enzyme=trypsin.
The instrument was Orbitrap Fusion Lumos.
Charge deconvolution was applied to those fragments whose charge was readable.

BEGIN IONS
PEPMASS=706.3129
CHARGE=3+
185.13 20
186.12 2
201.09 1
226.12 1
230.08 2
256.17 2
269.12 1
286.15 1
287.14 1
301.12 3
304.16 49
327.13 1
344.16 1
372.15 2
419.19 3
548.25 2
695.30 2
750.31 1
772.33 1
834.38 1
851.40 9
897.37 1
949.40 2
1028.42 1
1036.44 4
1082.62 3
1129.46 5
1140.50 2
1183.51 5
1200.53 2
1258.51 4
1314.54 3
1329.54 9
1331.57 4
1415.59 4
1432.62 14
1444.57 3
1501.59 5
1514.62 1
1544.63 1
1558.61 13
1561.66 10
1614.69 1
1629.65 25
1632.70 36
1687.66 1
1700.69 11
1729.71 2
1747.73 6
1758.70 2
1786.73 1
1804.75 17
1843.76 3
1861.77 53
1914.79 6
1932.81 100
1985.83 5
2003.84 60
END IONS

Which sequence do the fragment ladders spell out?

At charge 3+, a precursor m/z of 706.3129 gives a neutral mass of 2115.917 Da.

With water plus a proton (19.018) as the starting point, the y ladder from the C-terminus reads:
y2 304.16: +285.14 = perhaps E + R, or V + W (order unknown)
y3 419.19: +115.03 = D
y5 695.30: +276.11 = perhaps E + F (order unknown)
y6 851.40: +156.10 = R
y? 1200.53: +349.13 = perhaps W + Y (order unknown)
y? 1331.57: +131.04 = M
y? 1432.62: +101.05 = T
y? 1561.66: +129.04 = E
y? 1632.70: +71.04 = A
y? 1747.73: +115.03 = D
y? 1804.75: +57.02 = G
y? 1861.77: +57.02 = G
y? 1932.81: +71.04 = A
y? 2003.84: +71.03 = A
Mass difference, last y ion to MH+: 113.08 = L/I

b ions, from the N-terminus, starting at a proton (1.007):
b2 185.13: +184.12 = perhaps A + L/I (order unknown)
b3 256.17: +71.04 = A

These steps get as far as LAAGGDAETM<349.13>R<276.11>D<285.14>, leaving the gaps open. L = Leu or Ile.

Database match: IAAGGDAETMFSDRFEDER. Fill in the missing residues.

349.13 = FSD (calculated 349.127)
276.11 = FE (calculated 276.111)
285.14 = ER (calculated 285.144)
Peptide mass: 2115.917 Da (calculated).

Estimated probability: 99%
Assigned peaks: 304.16 y2; 419.19 y3; 695.30 y5; 851.40 y6; 1200.53 y9; 1331.57 y10; 1432.62 y11; 1561.66 y12; 1632.70 y13; 1747.73 y14; 1804.75 y15; 1861.77 y16; 1932.81 y17; 2003.84 y18; 185.13 b2; 256.17 b3; 286.15 y2-H2O; 287.14 y2-NH3; 834.38 y6-NH3; 949.40 y7-NH3; 1036.44 y8-NH3; 1183.51 y9-NH3; 1314.54 y10-NH3; 1415.59 y11-NH3; 1544.63 y12-NH3; 772.33 y12-H2O++; 1614.69 y13-H2O; 1729.71 y14-H2O; 1786.73 y15-H2O; 1843.76 y16-H2O; 1914.79 y17-H2O; 1985.83 y18-H2O; 201.09 internal AE; 230.08 internal GGD; 301.12 internal AGGD; 548.25 internal DRFE